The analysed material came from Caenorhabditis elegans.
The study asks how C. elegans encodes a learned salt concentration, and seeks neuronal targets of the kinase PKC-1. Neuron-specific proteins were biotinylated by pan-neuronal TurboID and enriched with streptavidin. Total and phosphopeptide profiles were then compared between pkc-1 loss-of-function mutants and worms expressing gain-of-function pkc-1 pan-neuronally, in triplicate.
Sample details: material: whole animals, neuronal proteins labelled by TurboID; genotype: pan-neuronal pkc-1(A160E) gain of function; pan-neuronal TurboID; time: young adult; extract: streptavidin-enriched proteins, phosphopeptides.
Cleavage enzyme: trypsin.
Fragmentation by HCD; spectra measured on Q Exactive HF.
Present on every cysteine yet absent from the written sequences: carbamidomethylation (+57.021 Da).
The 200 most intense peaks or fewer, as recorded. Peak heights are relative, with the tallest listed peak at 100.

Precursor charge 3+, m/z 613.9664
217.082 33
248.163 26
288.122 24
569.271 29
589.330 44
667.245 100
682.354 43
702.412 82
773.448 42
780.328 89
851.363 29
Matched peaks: y2 (248.163) | y5 (589.330) | y6 (702.412) | y7 (773.448) | b5 (667.245) | b6 (780.328) | b7 (851.363) | b5-H3PO4 (569.271) | b6-H3PO4 (682.354) | internal-SE (217.082)
Suggested sequence: RS(+79.97)VEDLASEALQNVTK (fairly high)
PTMs: phosphorylation on S2 | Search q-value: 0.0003 | Source protein: AO13 ankyrin (unc-44, Q17343) | Position in protein: 6078-6093 | Taxon: Caenorhabditis elegans | Precursor neutral mass: 1838.877 Da | Residues the ladder does not order: R1-D5, S8-E9, Q12-V14, T15-K16